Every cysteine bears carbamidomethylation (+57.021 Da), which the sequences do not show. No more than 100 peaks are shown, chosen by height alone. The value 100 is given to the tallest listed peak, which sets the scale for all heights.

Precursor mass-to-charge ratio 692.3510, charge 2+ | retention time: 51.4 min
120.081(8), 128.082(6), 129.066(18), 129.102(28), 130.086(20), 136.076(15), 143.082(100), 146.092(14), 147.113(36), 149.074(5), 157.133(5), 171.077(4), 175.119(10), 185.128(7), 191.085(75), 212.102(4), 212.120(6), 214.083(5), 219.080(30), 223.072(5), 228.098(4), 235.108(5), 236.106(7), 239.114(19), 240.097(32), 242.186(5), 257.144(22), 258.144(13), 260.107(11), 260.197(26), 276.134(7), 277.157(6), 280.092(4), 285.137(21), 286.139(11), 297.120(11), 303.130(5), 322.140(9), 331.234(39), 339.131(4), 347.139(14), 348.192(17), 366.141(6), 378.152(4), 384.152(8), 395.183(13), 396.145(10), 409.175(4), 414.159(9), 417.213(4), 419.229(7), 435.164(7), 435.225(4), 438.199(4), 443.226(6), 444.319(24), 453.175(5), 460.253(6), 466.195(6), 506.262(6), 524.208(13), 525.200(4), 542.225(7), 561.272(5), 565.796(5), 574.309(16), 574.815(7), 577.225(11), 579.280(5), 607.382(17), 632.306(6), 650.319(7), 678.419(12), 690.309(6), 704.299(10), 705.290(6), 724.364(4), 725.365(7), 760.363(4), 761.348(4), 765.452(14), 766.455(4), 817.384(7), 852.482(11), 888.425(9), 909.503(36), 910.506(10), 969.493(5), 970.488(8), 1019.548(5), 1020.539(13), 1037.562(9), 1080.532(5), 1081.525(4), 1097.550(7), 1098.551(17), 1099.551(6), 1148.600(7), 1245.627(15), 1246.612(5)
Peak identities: [(191.085, "a2"), (331.234, "y3"), (909.503, "y9"), (147.113, "y1"), (219.080, "b2"), (129.102, "y1-H2O"), (260.197, "y2"), (444.319, "y4"), (130.086, "y1-NH3"), (607.382, "y5"), (348.192, "int(AYL)"), (574.309, "y11-H2O++"), (136.076, "imm Y"), (347.139, "b3"), (765.452, "y7"), (1020.539, "y10-NH3"), (678.419, "y6"), (852.482, "y8"), (910.506, "y9 iso1"), (322.140, "int(SAY)"), (1037.562, "y10"), (1148.600, "y11-NH3"), (574.815, "y11-H2O++ iso1"), (419.229, "int(AYLA)"), (1019.548, "y10-H2O"), (303.130, "int(GSSA)"), (242.186, "y2-H2O"), (435.225, "int(SAYL)"), (409.175, "int(SSAY)"), (766.455, "y7 iso1")]
Candidate: SMQQGSSAYLALK, 99%
Theoretical neutral mass: 1382.6864 Da
Precursor error: +0.8 ppm
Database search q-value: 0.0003
Protein match: Metalloprotease TldD/E C-terminal domain-containing protein (TDE_2405, Q73JL3)
Position in protein: 247-259
Organism: Treponema denticola
Residues whose order the peaks leave open: S1-M2

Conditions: Sample from Treponema denticola ATCC 35405. Experimental condition: strain: ATCC 35405. Enzymatic digestion was performed using trypsin. Acquisition details: instrument Q Exactive, fragmentation HCD.